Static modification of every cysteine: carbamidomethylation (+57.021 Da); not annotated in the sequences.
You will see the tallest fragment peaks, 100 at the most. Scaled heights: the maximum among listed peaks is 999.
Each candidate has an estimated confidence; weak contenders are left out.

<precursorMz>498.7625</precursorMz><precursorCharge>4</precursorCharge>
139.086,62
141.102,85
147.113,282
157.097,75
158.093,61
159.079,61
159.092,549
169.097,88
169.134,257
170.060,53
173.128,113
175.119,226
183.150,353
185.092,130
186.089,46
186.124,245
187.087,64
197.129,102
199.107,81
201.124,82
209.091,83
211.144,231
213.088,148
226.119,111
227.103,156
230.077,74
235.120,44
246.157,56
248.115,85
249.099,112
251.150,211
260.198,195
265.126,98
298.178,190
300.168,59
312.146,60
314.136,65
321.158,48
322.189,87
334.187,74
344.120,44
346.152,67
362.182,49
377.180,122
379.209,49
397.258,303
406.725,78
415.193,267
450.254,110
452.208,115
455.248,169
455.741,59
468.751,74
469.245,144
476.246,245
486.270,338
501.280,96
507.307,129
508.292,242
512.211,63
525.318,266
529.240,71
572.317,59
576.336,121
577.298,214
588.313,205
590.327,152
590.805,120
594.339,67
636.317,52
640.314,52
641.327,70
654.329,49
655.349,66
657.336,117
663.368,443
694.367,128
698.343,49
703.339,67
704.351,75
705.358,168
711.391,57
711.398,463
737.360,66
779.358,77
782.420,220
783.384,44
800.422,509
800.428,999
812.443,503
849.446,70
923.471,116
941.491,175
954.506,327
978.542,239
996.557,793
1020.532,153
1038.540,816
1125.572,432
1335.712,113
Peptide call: GKNDNKPLSPETWQHLK
Estimated probability: 0.99
Mods: none | Chemical formula: C88H138N26O27 | Theoretical neutral mass: 1991.0225 Da | Share of listed intensity explained: 41% | Backbone bonds with an ion: 14 of 16 | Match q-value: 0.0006 | Neutral mass: 1991.021 Da | Order not fixed by the main ion series: G1-K2, P7-L8
Labelled peaks: {"y1": 147.113, "y2": 260.198, "y3": 397.258, "y4": 525.318, "y5": 711.391, "y6": 812.443, "y6^2": 406.725, "y7": 941.491, "y8": 1038.540, "y9": 1125.572, "y11": 1335.712, "b2": 186.124, "b3": 300.168, "b4": 415.193, "b5": 529.240, "b5^2": 265.126, "b6": 657.336, "b9": 954.506, "b11^2": 590.805, "b12^2": 641.327, "b16^2": 923.471, "y4-H2O": 507.307, "y4-NH3": 508.292, "y5-NH3": 694.367, "y8-H2O": 1020.532, "b2-NH3": 169.097, "b5-NH3": 512.211, "b6-NH3": 640.314, "b7-NH3": 737.360, "b9-H2O^2": 468.751, "b9-NH3^2": 469.245, "internal PLS": 298.178, "internal SPE": 314.136, "internal NDN": 344.120, "internal QHL": 379.209, "internal WQH": 452.208, "imm(W)": 159.092}

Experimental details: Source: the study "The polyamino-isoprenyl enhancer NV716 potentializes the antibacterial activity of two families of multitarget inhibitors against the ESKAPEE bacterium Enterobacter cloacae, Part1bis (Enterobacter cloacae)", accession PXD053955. This sample is of Enterobacter cloacae origin. Conditions of this sample: strain: ATCC 23355; material: cell lysate; extract: streptavidin enrichment of click-labelled proteins. Proteolysis was carried out with trypsin. Acquisition was done on Q Exactive Plus. Processing: isotope clusters collapsed and converted to charge 1; other peaks left as measured.